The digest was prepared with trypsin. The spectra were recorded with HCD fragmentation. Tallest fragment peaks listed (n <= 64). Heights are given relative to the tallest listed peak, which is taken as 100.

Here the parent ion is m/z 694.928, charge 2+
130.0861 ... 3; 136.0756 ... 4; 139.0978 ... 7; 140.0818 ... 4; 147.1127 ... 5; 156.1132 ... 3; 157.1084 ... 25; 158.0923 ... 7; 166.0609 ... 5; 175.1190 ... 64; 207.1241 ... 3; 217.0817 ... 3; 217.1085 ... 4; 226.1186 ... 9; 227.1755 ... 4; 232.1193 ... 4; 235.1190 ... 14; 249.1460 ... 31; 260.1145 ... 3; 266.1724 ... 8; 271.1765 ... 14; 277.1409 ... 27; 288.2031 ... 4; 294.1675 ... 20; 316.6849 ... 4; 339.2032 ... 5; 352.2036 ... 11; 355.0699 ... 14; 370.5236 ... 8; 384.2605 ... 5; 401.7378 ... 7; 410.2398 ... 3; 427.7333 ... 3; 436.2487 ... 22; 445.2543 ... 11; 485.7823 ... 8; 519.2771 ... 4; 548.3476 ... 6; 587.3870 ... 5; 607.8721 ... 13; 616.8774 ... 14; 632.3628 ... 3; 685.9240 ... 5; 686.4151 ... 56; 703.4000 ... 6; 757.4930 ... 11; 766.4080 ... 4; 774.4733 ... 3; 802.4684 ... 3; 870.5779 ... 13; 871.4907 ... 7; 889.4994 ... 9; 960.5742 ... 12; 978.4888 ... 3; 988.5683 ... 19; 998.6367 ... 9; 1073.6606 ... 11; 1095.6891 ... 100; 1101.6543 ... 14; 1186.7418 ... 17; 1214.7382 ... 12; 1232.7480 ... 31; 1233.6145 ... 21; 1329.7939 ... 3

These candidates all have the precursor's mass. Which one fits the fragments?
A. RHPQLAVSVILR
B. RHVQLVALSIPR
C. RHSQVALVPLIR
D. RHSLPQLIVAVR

RHPQLAVSVILR, candidate A.

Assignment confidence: confident
Peak annotations: y1-H2O = 157.11 | y1-NH3 = 158.09 | y1 = 175.12 | internal HP-CO = 207.12 | internal PQ = 226.12 | internal IL = 227.18 | internal HP = 235.12 | a2 = 266.17 | y2-NH3 = 271.18 | b2-NH3 = 277.14 | y2 = 288.20 | b2 = 294.17 | internal PQL = 339.20 | b6++ = 352.20 | y3-NH3 = 384.26 | b7++ = 401.74 | internal PQLA = 410.24 | b8-H2O++ = 436.25 | b8++ = 445.25 | b9-H2O++ = 485.78 | b4 = 519.28 | y10++ = 548.35 | y5 = 587.39 | b11++ = 607.87 | y11++ = 616.88 | b5 = 632.36 | p-H2O++ = 685.92 | p-NH3++ = 686.42 | b6 = 703.40 | y7 = 757.49 | a7 = 774.47 | b7 = 802.47 | y8 = 870.58 | b8-H2O = 871.49 | b8 = 889.50 | a9 = 960.57 | b9 = 988.57 | y9 = 998.64 | a10 = 1073.66 | y10 = 1095.69 | b10 = 1101.65 | a11 = 1186.74 | b11 = 1214.74 | y11 = 1232.75